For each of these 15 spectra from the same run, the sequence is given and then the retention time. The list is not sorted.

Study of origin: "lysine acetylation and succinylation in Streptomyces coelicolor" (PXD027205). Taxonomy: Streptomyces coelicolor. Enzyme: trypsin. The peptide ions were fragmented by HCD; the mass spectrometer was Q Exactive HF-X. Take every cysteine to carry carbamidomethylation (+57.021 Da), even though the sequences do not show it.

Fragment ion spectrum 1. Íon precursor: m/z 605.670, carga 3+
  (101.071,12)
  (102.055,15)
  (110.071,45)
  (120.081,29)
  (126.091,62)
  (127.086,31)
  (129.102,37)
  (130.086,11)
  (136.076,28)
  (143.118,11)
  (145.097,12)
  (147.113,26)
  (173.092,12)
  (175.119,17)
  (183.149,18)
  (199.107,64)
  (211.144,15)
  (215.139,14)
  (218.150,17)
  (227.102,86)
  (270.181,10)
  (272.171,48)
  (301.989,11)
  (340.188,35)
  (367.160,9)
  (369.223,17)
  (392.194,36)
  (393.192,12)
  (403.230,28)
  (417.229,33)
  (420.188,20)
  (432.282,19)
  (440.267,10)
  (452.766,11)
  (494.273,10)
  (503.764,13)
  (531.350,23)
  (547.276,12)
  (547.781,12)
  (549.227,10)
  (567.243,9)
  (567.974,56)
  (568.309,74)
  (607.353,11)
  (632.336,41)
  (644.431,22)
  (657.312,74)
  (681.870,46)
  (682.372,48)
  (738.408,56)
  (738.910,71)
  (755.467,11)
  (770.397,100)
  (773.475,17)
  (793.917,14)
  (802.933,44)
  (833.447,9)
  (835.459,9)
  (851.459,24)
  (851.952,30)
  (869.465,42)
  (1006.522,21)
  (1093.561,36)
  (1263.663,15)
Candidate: IPEIVK[+42.0106]SHVLGCAPRP [99%]
Annotated peaks: imm. E 102.055; imm. H 110.071; imm. K(ac)-17 126.091; imm. K(ac) 143.118; a2 183.149; b2 211.144; int(VLG) 270.181; y2 272.171; b3 340.188; y3 369.223; y4 440.267; int(VK[+42.0106]SH) 494.273; y9^2 503.764; y10^2 547.276; y10^2 M+1 547.781; y15^3 567.974; y15^3 M+1 568.309; y11^2 632.336; y6 657.312; y12^2 681.870; y12^2 M+1 682.372; y13^2 738.408; y13^2 M+1 738.910; y7 770.397; y14-18^2 793.917; y14^2 802.933; y15^2 851.459; y8 869.465; y9 1006.522; y10 1093.561; y11 1263.663
RT (min): 27.9

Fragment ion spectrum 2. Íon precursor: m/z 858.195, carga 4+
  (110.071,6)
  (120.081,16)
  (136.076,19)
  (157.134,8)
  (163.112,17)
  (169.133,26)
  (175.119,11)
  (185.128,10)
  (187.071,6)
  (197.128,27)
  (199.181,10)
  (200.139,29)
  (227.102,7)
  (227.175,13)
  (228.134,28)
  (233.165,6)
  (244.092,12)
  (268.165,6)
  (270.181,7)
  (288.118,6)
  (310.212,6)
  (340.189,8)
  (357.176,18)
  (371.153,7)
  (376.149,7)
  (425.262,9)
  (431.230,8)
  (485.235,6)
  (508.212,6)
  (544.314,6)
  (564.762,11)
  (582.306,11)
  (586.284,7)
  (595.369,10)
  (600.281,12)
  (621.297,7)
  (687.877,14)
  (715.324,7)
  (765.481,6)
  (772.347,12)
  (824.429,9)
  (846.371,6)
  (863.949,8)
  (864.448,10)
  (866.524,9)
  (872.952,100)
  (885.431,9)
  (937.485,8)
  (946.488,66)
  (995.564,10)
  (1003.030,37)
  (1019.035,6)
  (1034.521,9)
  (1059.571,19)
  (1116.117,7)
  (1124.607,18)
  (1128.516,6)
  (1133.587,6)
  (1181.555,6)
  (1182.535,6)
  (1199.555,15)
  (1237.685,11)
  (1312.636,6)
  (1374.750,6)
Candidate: NLEQTGEIADGALLIFPSADHLEETAVK[+42.0106]HLR [99%]
Annotated peaks: imm. H 110.071; imm. F 120.081; int(IA-28) 157.134; y1 175.119; int(IA) 185.128; int(GE) 187.071; int(LL-28) 199.181; a2 200.139; int(LL) 227.175; b2 228.134; int(ADG) 244.092; int(VK[+42.0106]) 270.181; int(TGE) 288.118; b3 357.176; y3 425.262; b4 485.235; int(PSADH) 508.212; y15^3 582.306; b5 586.284; y4 595.369; int(PSADHL) 621.297; y11^2 687.877; y6 765.481; b7 772.347; y14^2 824.429; y15-18^2 863.949; y15-17^2 864.448; y7 866.524; y15^2 872.952; b8 885.431; y16-18^2 937.485; y16^2 946.488; y8 995.564; y17^2 1003.030; y18^2 1059.571; y19^2 1116.117; y9 1124.607; b11 1128.516; b12-18 1181.555; b12-17 1182.535; b12 1199.555; y10 1237.685; b13 1312.636; y11 1374.750
RT (min): 47.6

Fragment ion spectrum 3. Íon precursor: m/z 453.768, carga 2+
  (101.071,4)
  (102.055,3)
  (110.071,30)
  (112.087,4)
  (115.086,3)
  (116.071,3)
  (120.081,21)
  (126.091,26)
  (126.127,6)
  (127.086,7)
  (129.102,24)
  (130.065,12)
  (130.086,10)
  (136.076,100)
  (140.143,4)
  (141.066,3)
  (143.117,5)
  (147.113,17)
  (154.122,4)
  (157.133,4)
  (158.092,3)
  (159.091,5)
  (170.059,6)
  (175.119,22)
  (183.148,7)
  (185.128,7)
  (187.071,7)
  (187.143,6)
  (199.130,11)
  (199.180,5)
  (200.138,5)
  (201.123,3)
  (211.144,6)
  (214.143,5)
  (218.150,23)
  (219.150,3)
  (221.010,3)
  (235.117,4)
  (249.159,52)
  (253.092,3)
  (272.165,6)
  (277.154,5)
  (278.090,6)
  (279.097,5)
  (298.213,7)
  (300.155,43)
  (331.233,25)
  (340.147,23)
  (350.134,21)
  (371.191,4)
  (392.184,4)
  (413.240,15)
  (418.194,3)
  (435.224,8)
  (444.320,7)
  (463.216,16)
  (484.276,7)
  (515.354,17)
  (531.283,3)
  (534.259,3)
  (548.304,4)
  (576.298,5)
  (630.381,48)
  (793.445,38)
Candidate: IYDALLAK [99%]
Annotated peaks: y1-18 129.102; y1-17 130.086; imm. Y 136.076; y1 147.113; int(AL-28) 157.133; int(AL) 185.128; int(DA) 187.071; y2-18 200.138; y2-17 201.123; y2 218.150; a2 249.159; b2 277.154; int(YD) 279.097; int(ALL) 298.213; int(DAL) 300.155; y3 331.233; int(YDA) 350.134; b3 392.184; int(DALL) 413.240; a4 435.224; y4 444.320; b4 463.216; y5 515.354; a5 548.304; b5 576.298; y6 630.381; y7 793.445
RT (min): 18.7

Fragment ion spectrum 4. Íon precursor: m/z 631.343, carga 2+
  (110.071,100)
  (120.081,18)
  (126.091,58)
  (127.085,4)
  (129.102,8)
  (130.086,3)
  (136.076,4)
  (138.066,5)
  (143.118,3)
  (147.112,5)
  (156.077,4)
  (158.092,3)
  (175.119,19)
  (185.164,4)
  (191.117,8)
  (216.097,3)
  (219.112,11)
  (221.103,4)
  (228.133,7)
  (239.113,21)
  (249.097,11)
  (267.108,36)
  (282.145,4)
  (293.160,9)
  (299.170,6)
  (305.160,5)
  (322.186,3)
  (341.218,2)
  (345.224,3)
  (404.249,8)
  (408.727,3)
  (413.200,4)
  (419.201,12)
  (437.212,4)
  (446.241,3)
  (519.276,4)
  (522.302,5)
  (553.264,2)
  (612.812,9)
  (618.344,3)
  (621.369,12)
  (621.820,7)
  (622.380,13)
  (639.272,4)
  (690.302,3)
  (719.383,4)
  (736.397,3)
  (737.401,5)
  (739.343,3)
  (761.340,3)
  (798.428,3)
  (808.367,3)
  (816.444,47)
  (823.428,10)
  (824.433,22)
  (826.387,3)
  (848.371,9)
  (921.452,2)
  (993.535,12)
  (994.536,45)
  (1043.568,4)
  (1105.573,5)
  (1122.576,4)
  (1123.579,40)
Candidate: FAGK[+42.0106]PTVDTGVK [99%]
Annotated peaks: imm. F 120.081; imm. K(ac)-17 126.091; y1-18 129.102; y1-17 130.086; imm. K(ac) 143.118; y1 147.112; a2 191.117; b2 219.112; y4 404.249; y8^2 408.727; b4 446.241; y5 519.276; y6 618.344; y8-18 798.428; y8 816.444; y10 1043.568
RT (min): 13.6

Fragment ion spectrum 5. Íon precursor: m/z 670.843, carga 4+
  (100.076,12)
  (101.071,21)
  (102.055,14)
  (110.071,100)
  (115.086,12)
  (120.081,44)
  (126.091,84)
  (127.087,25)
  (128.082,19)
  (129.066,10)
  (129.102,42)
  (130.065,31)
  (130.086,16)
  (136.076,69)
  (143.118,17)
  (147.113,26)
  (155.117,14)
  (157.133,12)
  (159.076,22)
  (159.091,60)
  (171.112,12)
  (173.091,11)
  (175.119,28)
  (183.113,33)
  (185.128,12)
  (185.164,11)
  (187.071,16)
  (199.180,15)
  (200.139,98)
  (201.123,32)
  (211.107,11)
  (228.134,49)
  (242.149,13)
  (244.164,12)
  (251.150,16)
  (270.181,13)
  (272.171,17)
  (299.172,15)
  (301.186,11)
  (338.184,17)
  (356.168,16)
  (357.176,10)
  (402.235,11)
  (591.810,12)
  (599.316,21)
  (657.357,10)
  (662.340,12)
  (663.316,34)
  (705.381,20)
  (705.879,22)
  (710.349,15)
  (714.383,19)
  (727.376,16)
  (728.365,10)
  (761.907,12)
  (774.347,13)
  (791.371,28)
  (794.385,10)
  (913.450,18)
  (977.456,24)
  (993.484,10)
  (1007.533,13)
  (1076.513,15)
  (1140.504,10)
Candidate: NLAFHLSGHILHSIYWQNM[+15.9949]TGPK [99%]
Annotated peaks: imm. Q 101.071; imm. H 110.071; imm. F 120.081; y1-18 129.102; y1-17 130.086; imm. Y 136.076; y1 147.113; int(LA-28) 157.133; int(TG) 159.076; imm. W 159.091; int(LS-18) 183.113; int(LA) 185.128; a2 200.139; int(LS) 201.123; b2-17 211.107; b2 228.134; y2 244.164; int(HL) 251.150; b3 299.172; y3 301.186; int(HLS) 338.184; y4 402.235; y6-64 599.316; y17^3 662.340; y6 663.316; b13-18^2 705.381; b13-17^2 705.879; b13^2 714.383; y7-64 727.376; b14-18^2 761.907; y7-17 774.347; y7 791.371; y8-64 913.450; y8 977.456; y9-64 1076.513; y9 1140.504
RT (min): 31.7

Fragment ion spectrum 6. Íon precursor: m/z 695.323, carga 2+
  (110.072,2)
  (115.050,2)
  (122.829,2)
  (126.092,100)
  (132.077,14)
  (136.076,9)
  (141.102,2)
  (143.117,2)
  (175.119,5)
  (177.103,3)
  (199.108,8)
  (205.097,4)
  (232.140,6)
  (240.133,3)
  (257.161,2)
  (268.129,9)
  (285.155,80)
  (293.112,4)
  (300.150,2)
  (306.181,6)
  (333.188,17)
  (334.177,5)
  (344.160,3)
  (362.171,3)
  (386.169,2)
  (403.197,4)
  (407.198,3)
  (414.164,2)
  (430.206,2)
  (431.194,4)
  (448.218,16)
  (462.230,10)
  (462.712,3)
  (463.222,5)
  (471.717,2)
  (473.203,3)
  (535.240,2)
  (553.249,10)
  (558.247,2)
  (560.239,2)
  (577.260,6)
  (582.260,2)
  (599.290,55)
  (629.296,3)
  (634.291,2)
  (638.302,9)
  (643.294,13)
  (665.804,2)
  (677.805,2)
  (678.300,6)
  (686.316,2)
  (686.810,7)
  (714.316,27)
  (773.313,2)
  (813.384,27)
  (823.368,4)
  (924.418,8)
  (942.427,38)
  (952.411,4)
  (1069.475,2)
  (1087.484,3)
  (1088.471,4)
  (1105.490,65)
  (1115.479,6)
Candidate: NK[+42.0106]YEVDHETGR [99%]
Annotated peaks: imm. H 110.072; imm. K(ac)-17 126.092; imm. Y 136.076; imm. K(ac) 143.117; y1 175.119; y2 232.140; a2 257.161; b2-17 268.129; b2 285.155; int(YE) 293.112; y5^2 300.150; int(K[+42.0106]Y-28) 306.181; y3 333.188; int(K[+42.0106]Y) 334.177; y7^2 407.198; b3-18 430.206; b3-17 431.194; b3 448.218; y4 462.230; y8-18^2 462.712; int(K[+42.0106]YE) 463.222; y8^2 471.717; y9^2 553.249; b4-17 560.239; b4 577.260; y5-17 582.260; y5 599.290; y10-18^2 629.296; y10^2 638.302; p-18^2 686.316; p-17^2 686.810; y6 714.316; y7 813.384; y8-18 924.418; y8 942.427; y9-18 1087.484; y9-17 1088.471; y9 1105.490
RT (min): 4.9

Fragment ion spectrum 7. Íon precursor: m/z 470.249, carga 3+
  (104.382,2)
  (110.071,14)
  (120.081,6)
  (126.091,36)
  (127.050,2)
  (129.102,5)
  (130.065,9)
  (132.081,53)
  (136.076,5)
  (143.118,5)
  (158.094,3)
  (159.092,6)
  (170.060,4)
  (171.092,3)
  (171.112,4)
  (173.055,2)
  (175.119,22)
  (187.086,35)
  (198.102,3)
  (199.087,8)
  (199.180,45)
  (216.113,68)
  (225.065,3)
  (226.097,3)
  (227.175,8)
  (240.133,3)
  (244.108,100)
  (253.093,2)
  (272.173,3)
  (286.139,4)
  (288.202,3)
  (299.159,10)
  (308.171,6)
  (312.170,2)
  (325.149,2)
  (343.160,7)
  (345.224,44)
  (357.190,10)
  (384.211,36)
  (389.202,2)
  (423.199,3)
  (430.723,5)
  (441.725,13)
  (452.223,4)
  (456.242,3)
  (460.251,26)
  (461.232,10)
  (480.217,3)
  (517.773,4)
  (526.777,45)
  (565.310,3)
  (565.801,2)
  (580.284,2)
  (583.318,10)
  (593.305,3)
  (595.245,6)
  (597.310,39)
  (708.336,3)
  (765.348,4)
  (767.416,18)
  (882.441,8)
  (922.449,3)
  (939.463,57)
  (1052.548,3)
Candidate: GWLIGDK[+42.0106]HDGIR [99%]
Annotated peaks: imm. H 110.071; imm. K(ac)-17 126.091; imm. K(ac) 143.118; y1-17 158.094; imm. W 159.092; int(IG) 171.112; int(GD) 173.055; y1 175.119; int(LI-28) 199.180; a2 216.113; b2-18 226.097; int(LI) 227.175; b2 244.108; int(HD) 253.093; int(DK[+42.0106]) 286.139; y2 288.202; y5^2 299.159; int(K[+42.0106]H) 308.171; int(GDK[+42.0106]) 343.160; y3 345.224; b3 357.190; y6^2 384.211; int(DK[+42.0106]H) 423.199; y7^2 441.725; int(IGDK[+42.0106]) 456.242; y4 460.251; y8-18^2 461.232; int(GDK[+42.0106]H) 480.217; y9-18^2 517.773; y9^2 526.777; y5-17 580.284; y10^2 583.318; y5 597.310; y6 767.416; y7 882.441; y8 939.463; y9 1052.548
RT (min): 23.4

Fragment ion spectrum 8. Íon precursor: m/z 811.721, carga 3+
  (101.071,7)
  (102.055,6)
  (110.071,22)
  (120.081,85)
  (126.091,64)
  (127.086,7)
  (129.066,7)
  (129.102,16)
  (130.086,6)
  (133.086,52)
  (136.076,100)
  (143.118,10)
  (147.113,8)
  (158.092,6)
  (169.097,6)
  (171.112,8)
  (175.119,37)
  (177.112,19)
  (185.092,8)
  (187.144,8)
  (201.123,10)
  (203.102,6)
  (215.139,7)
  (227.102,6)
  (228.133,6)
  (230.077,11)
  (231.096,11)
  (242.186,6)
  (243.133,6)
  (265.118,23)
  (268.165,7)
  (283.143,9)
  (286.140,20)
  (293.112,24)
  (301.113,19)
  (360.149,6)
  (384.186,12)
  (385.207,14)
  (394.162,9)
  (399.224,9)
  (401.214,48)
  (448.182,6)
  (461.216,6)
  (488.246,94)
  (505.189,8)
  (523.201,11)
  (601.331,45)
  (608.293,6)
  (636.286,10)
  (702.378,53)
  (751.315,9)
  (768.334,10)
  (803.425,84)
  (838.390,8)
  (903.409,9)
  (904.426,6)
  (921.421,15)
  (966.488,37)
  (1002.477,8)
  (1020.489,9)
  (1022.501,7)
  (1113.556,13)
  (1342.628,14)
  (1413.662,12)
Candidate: YETEIDK[+42.0106]VAGGDFYTTLSPER [99%]
Annotated peaks: int(AG-28) 101.071; imm. E 102.055; imm. F 120.081; imm. K(ac)-17 126.091; int(AG) 129.066; imm. Y 136.076; imm. K(ac) 143.118; y1-17 158.092; int(VA) 171.112; y1 175.119; int(SP) 185.092; int(TL-28) 187.144; int(LS) 201.123; int(TT) 203.102; int(TL) 215.139; int(PE) 227.102; int(VAG) 228.133; int(GGD) 230.077; int(ET) 231.096; int(EI) 243.133; a2 265.118; int(DK[+42.0106]) 286.140; b2 293.112; int(AGGD) 301.113; y3-17 384.186; int(DK[+42.0106]V) 385.207; b3 394.162; int(IDK[+42.0106]) 399.224; y3 401.214; b7^2 461.216; y4 488.246; b4-18 505.189; b4 523.201; y5 601.331; a5 608.293; b5 636.286; y6 702.378; b6 751.315; y7 803.425; b7-18 903.409; b7 921.421; y8 966.488; b8-18 1002.477; b8 1020.489; y9 1113.556; y12 1342.628; y13 1413.662
RT (min): 36.4

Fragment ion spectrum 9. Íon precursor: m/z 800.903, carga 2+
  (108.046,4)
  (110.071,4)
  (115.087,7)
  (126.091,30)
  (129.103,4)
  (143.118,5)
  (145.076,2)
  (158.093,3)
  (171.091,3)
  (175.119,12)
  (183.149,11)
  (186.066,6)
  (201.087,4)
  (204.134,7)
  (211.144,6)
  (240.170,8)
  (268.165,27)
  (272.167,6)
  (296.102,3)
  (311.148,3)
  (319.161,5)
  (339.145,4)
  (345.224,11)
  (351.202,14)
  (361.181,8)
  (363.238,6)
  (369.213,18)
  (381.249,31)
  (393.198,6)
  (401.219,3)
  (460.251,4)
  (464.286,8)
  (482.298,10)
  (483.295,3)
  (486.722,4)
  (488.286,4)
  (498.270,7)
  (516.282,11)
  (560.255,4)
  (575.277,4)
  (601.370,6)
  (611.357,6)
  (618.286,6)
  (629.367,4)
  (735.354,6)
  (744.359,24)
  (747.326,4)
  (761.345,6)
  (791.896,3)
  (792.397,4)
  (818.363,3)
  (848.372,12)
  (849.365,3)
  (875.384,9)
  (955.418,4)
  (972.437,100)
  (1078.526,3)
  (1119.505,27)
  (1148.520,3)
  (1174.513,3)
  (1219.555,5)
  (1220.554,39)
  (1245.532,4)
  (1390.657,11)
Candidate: LPK[+42.0106]TFPGAEQEGER [99%]
Annotated peaks: imm. K(ac)-17 126.091; imm. K(ac) 143.118; y1-17 158.093; y1 175.119; a2 183.149; int(AE) 201.087; b2 211.144; int(PK[+42.0106]-28) 240.170; int(PK[+42.0106]) 268.165; int(PK[+42.0106]T-18) 351.202; y3 361.181; b3-18 363.238; int(PK[+42.0106]T) 369.213; b3 381.249; b4-18 464.286; b4 482.298; y9^2 486.722; int(PK[+42.0106]TF) 516.282; y10^2 560.255; a5 601.370; b5-18 611.357; y5 618.286; b5 629.367; y13-18^2 735.354; y13^2 744.359; y6 747.326; p-18^2 791.896; p-18^2 M+1 792.397; y7 818.363; y8 875.384; y9-17 955.418; y9 972.437; y10 1119.505; y11 1220.554; y12 1390.657
RT (min): 17.0

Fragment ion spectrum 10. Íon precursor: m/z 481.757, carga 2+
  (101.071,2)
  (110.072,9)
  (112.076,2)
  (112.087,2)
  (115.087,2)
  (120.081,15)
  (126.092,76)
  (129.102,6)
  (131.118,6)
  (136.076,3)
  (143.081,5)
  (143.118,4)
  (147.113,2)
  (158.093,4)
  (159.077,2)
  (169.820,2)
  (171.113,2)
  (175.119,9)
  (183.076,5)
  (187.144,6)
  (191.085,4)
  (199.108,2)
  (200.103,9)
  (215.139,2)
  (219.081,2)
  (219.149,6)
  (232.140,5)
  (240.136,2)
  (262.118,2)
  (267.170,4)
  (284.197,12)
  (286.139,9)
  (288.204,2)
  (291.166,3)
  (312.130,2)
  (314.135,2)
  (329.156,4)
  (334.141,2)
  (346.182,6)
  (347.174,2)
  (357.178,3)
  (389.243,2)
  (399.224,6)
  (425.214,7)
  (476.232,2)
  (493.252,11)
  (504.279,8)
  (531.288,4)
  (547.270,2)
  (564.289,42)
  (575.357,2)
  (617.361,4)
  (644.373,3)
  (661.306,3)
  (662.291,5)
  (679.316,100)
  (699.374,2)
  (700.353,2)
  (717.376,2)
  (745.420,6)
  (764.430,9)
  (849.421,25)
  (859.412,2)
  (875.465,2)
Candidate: LK[+42.0106]DAFNGR [99%]
Annotated peaks: imm. R-17 112.087; imm. F 120.081; imm. K(ac)-17 126.092; imm. K(ac) 143.118; y1-17 158.093; y1 175.119; y2 232.140; int(FN) 262.118; b2-17 267.170; b2 284.197; int(K[+42.0106]D) 286.139; y3-17 329.156; int(DAF) 334.141; y3 346.182; int(K[+42.0106]DA) 357.178; b3 399.224; y7^2 425.214; y4 493.252; y5 564.289; y6-18 661.306; y6-17 662.291; y6 679.316; y7 849.421
RT (min): 8.7

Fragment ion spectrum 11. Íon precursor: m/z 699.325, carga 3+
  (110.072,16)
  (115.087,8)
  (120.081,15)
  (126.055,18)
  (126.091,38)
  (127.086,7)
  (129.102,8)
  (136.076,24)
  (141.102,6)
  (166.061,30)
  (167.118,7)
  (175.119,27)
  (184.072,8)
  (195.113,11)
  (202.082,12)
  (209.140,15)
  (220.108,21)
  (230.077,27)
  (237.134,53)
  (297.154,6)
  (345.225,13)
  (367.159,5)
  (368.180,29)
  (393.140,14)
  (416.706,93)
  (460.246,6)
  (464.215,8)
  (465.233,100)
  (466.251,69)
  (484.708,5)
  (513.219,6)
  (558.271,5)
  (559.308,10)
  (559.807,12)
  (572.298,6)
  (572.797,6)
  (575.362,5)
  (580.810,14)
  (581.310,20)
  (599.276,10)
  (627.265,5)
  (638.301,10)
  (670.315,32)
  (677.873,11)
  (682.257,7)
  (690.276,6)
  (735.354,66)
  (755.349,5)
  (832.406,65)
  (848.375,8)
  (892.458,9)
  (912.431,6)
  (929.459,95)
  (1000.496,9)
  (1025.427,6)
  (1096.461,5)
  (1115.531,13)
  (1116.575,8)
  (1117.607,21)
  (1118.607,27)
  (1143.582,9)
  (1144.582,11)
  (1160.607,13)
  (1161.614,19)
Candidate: NDYGSK[+42.0106]GFGGAAPPPGDGPHR [99%]
Annotated peaks: imm. H 110.072; imm. F 120.081; imm. K(ac)-17 126.091; imm. Y 136.076; int(PP-28) 167.118; y1 175.119; int(PP) 195.113; a2 202.082; b2 230.077; int(GAAP) 297.154; int(PPGD) 367.159; y7^2 368.180; b3 393.140; y8^2 416.706; int(PPPGD) 464.215; y9^2 465.233; y4 466.251; b9^2 484.708; b10^2 513.219; y6 638.301; b6-17 690.276; y7 735.354; y8 832.406; y9-17 912.431; y9 929.459; y10 1000.496; b10 1025.427; b11 1096.461
RT (min): 10.6

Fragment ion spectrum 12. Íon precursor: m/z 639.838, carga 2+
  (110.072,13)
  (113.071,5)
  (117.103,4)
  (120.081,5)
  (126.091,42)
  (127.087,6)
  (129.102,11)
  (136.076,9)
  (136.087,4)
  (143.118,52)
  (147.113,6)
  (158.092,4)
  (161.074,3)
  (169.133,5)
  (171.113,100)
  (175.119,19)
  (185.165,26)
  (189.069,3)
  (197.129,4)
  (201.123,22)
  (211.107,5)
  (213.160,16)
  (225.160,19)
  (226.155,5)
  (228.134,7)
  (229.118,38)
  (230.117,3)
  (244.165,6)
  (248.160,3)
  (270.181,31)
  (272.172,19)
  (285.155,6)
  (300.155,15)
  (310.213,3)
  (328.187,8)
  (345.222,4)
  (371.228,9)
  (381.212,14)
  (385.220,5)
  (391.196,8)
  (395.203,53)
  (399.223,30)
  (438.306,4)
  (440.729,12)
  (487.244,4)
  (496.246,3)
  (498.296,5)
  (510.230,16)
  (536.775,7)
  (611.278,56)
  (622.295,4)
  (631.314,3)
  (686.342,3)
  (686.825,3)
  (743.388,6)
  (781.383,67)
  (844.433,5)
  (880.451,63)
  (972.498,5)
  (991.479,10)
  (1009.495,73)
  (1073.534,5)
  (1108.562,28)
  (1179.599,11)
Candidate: VAVEVK[+42.0106]TDGYR [99%]
Annotated peaks: imm. K(ac)-17 126.091; imm. Y 136.076; a2 143.118; y1-17 158.092; b2 171.113; y1 175.119; int(VE-28) 201.123; int(VE-18) 211.107; int(VE) 229.118; b3 270.181; int(AVE) 300.155; int(VEV) 328.187; a4 371.228; b4-18 381.212; y6^2 391.196; y3 395.203; b4 399.223; y7^2 440.729; y8-18^2 496.246; b5 498.296; y4 510.230; y5 611.278; y6 781.383; y7 880.451; y8-18 991.479; y8 1009.495; y9 1108.562; y10 1179.599
RT (min): 12.2

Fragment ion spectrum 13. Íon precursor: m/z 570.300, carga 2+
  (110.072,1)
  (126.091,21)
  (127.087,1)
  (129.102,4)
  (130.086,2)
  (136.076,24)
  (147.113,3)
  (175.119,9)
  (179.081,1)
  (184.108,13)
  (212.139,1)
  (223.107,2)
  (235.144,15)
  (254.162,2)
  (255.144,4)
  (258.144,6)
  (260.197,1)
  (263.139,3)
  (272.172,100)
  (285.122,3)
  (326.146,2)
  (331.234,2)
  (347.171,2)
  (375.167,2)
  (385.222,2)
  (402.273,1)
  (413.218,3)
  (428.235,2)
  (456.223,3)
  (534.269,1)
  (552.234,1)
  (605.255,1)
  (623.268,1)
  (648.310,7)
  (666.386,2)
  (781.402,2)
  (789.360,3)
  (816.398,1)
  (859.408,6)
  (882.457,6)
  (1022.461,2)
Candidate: SK[+42.0106]TDTYAAIK [99%]
Annotated peaks: imm. K(ac)-17 126.091; y1-18 129.102; y1-17 130.086; imm. Y 136.076; y1 147.113; b2 258.144; y2 260.197; y3 331.234; y4 402.273; y6 666.386; y7 781.402; y8 882.457
RT (min): 9.1

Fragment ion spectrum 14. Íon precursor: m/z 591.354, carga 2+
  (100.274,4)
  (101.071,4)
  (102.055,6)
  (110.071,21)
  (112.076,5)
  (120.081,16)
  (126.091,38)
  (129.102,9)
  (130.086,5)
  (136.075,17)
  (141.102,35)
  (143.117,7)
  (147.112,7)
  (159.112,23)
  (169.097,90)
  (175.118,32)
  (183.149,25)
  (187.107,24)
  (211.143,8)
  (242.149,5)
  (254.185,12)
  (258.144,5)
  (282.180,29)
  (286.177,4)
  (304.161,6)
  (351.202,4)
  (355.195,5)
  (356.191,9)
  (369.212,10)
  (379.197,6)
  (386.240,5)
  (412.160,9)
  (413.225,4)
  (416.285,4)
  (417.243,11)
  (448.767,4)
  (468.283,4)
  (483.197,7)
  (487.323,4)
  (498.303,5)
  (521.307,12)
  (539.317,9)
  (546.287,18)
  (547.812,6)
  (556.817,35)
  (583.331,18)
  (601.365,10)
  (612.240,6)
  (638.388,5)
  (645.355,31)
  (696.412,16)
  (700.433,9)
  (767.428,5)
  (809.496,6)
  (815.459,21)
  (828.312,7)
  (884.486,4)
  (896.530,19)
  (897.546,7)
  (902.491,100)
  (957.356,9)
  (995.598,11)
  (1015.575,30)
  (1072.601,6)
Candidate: SVVSILK[+42.0106]THR [99%]
Annotated peaks: imm. H 110.071; imm. K(ac)-17 126.091; imm. K(ac) 143.117; a2 159.112; b2-18 169.097; y1 175.118; b2 187.107; b3 286.177; b4-18 355.195; y3 413.225; y7^2 448.767; b5-18 468.283; y8^2 498.303; y9-17^2 539.317; y4 583.331; y5 696.412; y6 809.496; y7 896.530; y8 995.598
RT (min): 19.7

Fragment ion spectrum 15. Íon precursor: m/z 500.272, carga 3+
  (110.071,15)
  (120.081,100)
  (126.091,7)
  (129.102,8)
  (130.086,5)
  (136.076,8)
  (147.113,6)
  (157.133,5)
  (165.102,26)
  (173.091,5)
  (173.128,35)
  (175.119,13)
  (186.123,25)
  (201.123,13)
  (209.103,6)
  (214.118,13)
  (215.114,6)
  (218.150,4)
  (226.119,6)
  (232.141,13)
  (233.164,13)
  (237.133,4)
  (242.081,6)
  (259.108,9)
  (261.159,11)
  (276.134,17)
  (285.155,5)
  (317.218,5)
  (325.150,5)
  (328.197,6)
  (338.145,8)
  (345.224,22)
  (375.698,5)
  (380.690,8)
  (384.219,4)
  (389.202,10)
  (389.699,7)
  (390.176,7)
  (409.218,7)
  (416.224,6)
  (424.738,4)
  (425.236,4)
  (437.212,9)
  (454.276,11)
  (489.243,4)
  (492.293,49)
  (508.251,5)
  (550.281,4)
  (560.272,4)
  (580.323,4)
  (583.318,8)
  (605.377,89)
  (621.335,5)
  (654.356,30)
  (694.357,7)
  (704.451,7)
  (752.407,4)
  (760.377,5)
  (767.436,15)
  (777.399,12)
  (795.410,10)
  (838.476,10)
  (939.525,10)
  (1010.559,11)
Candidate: FQNVATAIAEHVAK [99%]
Annotated peaks: imm. H 110.071; imm. F 120.081; y1-18 129.102; y1-17 130.086; y1 147.113; y2-17 201.123; y2 218.150; b2-17 259.108; b2 276.134; int(NVA) 285.155; y3 317.218; int(AEH) 338.145; y7^2 384.219; b3 390.176; int(AEHV) 437.212; y4 454.276; b4 489.243; y5 583.318; y6 654.356; y7 767.436; y8 838.476; y9 939.525; y10 1010.559
RT (min): 23.7